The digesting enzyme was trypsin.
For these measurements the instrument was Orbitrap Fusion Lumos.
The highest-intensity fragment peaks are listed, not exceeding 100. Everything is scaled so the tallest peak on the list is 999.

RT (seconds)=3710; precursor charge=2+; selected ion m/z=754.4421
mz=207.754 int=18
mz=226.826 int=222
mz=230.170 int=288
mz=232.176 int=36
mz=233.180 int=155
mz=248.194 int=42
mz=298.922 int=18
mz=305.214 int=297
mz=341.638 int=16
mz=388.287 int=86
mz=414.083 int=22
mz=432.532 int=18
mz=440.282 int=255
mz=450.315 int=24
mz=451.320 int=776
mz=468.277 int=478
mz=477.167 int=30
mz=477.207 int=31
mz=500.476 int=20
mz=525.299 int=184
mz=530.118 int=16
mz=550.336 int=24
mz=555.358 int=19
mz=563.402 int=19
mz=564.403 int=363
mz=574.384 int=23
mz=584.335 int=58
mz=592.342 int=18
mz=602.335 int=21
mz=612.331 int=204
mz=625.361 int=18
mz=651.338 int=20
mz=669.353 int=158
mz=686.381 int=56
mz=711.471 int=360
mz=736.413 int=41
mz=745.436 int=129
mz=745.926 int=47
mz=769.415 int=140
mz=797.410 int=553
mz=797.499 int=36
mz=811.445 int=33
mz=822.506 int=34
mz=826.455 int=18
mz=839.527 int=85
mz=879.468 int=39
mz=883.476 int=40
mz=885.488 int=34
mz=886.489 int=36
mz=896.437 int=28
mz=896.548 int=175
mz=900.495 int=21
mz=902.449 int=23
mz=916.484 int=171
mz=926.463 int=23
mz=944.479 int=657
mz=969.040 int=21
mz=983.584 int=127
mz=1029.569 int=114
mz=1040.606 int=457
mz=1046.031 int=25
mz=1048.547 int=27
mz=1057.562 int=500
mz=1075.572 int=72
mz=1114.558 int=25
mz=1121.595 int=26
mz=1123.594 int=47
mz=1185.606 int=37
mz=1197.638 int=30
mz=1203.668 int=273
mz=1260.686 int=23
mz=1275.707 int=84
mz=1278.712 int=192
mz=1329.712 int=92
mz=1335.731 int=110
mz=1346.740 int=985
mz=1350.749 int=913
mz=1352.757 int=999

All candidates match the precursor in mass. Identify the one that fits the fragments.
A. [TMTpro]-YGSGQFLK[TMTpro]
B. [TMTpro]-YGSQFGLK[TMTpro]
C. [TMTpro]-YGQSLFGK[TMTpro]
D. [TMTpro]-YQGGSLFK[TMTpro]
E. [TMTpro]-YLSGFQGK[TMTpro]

Answer A: [TMTpro]-YGSGQFLK[TMTpro]. Matching b and y ions: 14 for A, 10 for B, 6 for C, 6 for D and 4 for E.

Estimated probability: 0.99
Peak assignments: 305.214 whole tag, 440.282 a1, 451.320 y1, 468.277 b1, 525.299 b2, 564.403 y2, 584.335 a3, 612.331 b3, 651.338 b4-H2O, 669.353 b4, 711.471 y3, 745.436 prec-H2O^2+, 745.926 prec-NH3^2+, 769.415 a5, 797.410 b5, 822.506 y4-NH3, 839.527 y4, 896.548 y5, 916.484 a6, 926.463 b6-H2O, 944.479 b6, 983.584 y6, 1029.569 a7, 1040.606 y7, 1057.562 b7